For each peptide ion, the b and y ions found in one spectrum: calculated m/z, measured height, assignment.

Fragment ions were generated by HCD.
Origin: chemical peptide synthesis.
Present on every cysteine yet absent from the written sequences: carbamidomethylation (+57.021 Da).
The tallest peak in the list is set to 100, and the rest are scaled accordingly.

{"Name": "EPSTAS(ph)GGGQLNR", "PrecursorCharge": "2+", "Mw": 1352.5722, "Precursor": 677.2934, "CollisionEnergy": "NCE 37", "mass": [175.119,227.103,289.162,314.135,402.246,530.305,587.326,612.772,644.347,701.369,868.367], "rel": [54,8,58,5,49,14,51,4,69,100,21], "assignment": ["y1","b2","y2","b3","y3","y4","y5","y12++","y6","y7","y8"]}

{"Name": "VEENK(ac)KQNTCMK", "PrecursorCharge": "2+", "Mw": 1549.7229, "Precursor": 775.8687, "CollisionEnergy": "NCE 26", "mass": [147.113,229.118,278.153,438.184,472.204,597.292,642.309,653.275,661.813,726.334,781.333,909.428,1079.534,1193.577], "rel": [7,11,12,8,7,34,12,33,100,35,34,32,20,8], "assignment": ["y1","b2","y2","y3","b4","y9++","b5","y5","y10++","y11++","y6","y7","y8","y9"]}

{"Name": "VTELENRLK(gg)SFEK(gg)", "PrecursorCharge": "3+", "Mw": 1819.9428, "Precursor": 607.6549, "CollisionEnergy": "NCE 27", "mass": [201.123,261.156,330.166,390.198,537.267,624.299,625.336,689.857,746.399,780.904,810.921,861.444,866.437], "rel": [35,38,6,6,6,19,12,23,45,5,100,77,11], "assignment": ["b2","y1","b3","y2","y3","y4","y8++","y9++","y10++","b12++","y11++","y12++","y5"]}

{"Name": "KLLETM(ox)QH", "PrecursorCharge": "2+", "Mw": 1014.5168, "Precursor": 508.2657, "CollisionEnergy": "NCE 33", "mass": [156.077,242.186,284.135,355.270,387.676,431.171,484.313,532.218,661.261,774.345,860.455,887.429], "rel": [87,19,17,15,2,19,7,43,41,100,13,50], "assignment": ["y1","b2","y2","b3","y6++","y3","b4","y4","y5","y6","b7","y7"]}

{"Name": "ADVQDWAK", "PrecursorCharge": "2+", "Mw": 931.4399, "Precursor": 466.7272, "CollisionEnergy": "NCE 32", "mass": [147.113,187.071,218.150,286.140,324.161,373.695,404.229,414.198,519.256,529.225,647.315,715.305,746.383,861.410], "rel": [25,51,33,11,2,14,46,2,77,5,100,3,80,42], "assignment": ["y1","b2","y2","b3","y5++","y6++","y3","b4","y4","b5","y5","b6","y6","y7"]}

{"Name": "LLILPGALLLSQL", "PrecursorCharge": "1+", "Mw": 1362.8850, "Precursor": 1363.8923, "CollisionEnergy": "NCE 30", "mass": [227.175,340.259,347.193,453.344,573.361,678.455,791.539,904.623,911.556,1017.707,1024.640,1232.798], "rel": [37,54,4,23,6,100,89,34,46,7,13,7], "assignment": ["b2","b3","y3","b4","y5","b7","b8","b9","y9","b10","y10","b12"]}

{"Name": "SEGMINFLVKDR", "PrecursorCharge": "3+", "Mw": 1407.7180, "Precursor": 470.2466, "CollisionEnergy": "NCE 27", "mass": [175.119,217.082,274.103,290.146,389.235,418.241,446.256,502.798,517.309,568.318,596.829,630.393,661.350,777.462,891.505,1004.589], "rel": [5,25,7,3,3,7,16,27,13,8,100,13,7,8,15,4], "assignment": ["y1","b2","b3","y2","y6++","y3","y7++","y8++","y4","y9++","y10++","y5","y11++","y6","y7","y8"]}

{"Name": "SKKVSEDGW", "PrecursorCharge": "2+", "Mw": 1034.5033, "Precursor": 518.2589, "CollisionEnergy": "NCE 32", "mass": [205.097,216.134,262.119,344.229,377.146,387.703,443.298,530.330,659.372,774.399,820.384,831.421], "rel": [100,40,72,15,17,9,46,14,22,29,72,58], "assignment": ["y1","b2","y2","b3","y3","b7++","b4","b5","b6","b7","y7","b8"]}